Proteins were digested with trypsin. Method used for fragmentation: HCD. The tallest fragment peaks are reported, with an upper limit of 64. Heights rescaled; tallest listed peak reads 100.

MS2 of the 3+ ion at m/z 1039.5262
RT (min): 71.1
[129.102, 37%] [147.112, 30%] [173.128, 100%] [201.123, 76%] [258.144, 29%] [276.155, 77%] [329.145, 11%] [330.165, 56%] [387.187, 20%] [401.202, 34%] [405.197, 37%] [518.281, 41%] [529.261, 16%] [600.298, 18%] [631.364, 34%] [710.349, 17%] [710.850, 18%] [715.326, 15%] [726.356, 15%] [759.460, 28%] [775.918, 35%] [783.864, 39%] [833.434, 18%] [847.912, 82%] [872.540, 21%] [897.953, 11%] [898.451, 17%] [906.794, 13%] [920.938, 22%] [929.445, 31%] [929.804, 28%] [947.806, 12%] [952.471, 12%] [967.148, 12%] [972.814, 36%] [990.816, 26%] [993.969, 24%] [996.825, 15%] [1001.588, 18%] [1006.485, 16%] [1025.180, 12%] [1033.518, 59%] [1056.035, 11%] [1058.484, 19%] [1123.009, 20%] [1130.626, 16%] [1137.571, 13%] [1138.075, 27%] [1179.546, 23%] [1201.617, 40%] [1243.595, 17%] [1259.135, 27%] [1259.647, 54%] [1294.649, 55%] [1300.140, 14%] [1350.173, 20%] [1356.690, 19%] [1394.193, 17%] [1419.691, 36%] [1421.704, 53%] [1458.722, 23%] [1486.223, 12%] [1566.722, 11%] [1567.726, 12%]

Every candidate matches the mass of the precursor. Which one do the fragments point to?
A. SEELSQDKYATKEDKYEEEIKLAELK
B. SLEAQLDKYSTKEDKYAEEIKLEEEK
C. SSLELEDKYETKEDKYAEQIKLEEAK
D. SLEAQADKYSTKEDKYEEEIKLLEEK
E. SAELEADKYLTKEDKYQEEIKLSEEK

D
A count of matched b and y ions gives 1 for A, 11 for B, 2 for C, 38 for D and 5 for E.

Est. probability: 99%
Annotation:
y1-H2O 129.102
y1 147.112
a2 173.128
b2 201.123
y2-H2O 258.144
y2 276.155
internal EAQ 329.145
b3 330.165
y3-H2O 387.187
b4 401.202
y3 405.197
y4 518.281
b5 529.261
b6 600.298
y5 631.364
b7 715.326
b13++ 726.356
y6 759.460
y12++ 775.918
b14++ 783.864
y13++ 833.434
b15++ 847.912
y7 872.540
y14++ 897.953
y14++ iso1 898.451
b16-NH3++ 920.938
b16++ 929.445
y23+++ 929.804
y24+++ 972.814
b17++ 993.969
y8 1001.588
b9 1006.485
precursor-H2O+++ 1033.518
y17++ 1056.035
b18++ 1058.484
b19++ 1123.009
y9 1130.626
y18++ 1137.571
y18++ iso1 1138.075
b20++ 1179.546
y19++ 1201.617
b21++ 1243.595
y20++ 1259.135
y20++ iso1 1259.647
y21++ 1294.649
b22++ 1300.140
y22-NH3++ 1350.173
b23++ 1356.690
y23++ 1394.193
y24++ 1458.722
b14 1566.722
b14 iso1 1567.726